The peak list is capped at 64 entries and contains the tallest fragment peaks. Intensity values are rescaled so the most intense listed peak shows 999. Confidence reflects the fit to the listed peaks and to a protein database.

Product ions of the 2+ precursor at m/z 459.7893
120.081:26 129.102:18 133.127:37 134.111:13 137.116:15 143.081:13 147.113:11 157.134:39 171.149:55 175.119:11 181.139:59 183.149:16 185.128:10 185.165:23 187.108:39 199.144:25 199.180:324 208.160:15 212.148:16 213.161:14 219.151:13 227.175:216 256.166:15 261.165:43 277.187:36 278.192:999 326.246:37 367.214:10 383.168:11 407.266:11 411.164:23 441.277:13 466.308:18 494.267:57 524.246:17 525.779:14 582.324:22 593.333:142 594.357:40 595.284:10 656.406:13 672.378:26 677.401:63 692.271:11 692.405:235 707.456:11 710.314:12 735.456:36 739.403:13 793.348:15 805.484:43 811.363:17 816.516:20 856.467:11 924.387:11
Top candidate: LLVVTDPR(+6.02)
Assignment confidence: 0.99
Molecular formula: C35[13C]6H73N11O12 | Precursor mass error: -0.1 ppm | Share of listed intensity explained: 74% | Bonds covered: 6 of 7 | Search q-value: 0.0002 | Order not shown by the fragments: T5-D6
Peaks accounted for:
120.081 26 unassigned
129.102 18 unassigned
133.127 37 unassigned
134.111 13 unassigned
137.116 15 unassigned
143.081 13 unassigned
147.113 11 unassigned
157.134 39 unassigned
171.149 55 internal VV-CO
175.119 11 unassigned
181.139 59 y1
183.149 16 unassigned
185.128 10 unassigned
185.165 23 internal LV-CO
187.108 39 unassigned
199.144 25 internal VV
199.180 324 a2
208.160 15 unassigned
212.148 16 unassigned
213.161 14 internal LV
219.151 13 unassigned
227.175 216 b2
256.166 15 unassigned
261.165 43 y2-NH3
277.187 36 unassigned
278.192 999 y2
326.246 37 b3
367.214 10 unassigned
383.168 11 unassigned
407.266 11 unassigned
411.164 23 unassigned
441.277 13 unassigned
466.308 18 unassigned
494.267 57 y4
524.246 17 unassigned
525.779 14 unassigned
582.324 22 unassigned
593.333 142 y5
594.357 40 unassigned
595.284 10 unassigned
656.406 13 unassigned
672.378 26 unassigned
677.401 63 unassigned
692.271 11 unassigned
692.405 235 y6
707.456 11 unassigned
710.314 12 unassigned
735.456 36 unassigned
739.403 13 unassigned
793.348 15 unassigned
805.484 43 y7
811.363 17 unassigned
816.516 20 unassigned
856.467 11 unassigned
924.387 11 unassigned

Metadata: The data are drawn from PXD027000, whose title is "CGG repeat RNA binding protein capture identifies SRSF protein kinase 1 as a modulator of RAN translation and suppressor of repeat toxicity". Material from Homo sapiens was analysed. Sample conditions: strain: HEK293T; material: cells; extract: FLAG pull-down of PP7-tagged RNA. Digestion protease: trypsin. Spectra from Orbitrap Fusion, fragmentation method HCD.